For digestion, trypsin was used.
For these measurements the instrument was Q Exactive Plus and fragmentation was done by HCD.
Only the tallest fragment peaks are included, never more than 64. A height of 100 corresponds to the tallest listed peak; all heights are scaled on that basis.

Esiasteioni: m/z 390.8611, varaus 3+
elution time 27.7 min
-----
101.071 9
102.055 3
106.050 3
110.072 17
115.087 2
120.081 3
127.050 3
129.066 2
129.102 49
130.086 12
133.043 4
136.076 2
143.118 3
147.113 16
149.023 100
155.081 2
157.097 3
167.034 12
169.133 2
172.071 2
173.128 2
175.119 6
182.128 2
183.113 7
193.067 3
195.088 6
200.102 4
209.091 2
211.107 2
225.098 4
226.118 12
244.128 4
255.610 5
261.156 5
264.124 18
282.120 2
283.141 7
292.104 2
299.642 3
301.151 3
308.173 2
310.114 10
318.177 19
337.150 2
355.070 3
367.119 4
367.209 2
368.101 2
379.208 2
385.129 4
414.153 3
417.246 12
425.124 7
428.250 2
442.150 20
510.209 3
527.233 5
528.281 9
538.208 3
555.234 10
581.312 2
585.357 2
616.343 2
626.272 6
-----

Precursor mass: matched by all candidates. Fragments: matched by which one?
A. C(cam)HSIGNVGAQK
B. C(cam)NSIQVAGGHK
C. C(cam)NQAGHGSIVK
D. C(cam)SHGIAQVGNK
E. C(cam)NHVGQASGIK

Answer: D, C(cam)SHGIAQVGNK. The number of matched b and y ions is 5 for A, 1 for B, 1 for C, 10 for D and 1 for E.

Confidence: very strong
What each peak is: 101.071 immonium Q, 110.072 immonium H, 129.102 y1-18, 130.086 y1-17, 133.043 a1, 147.113 y1, 193.067 b3^2, 244.128 y2-17, 261.156 y2, 282.120 internal SHG, 301.151 y3-17, 308.173 internal HGI, 318.177 y3, 367.119 b3-18, 379.208 internal HGIA, 385.129 b3, 414.153 a4, 417.246 y4, 442.150 b4, 528.281 y5-17, 555.234 b5, 616.343 y6, 626.272 b6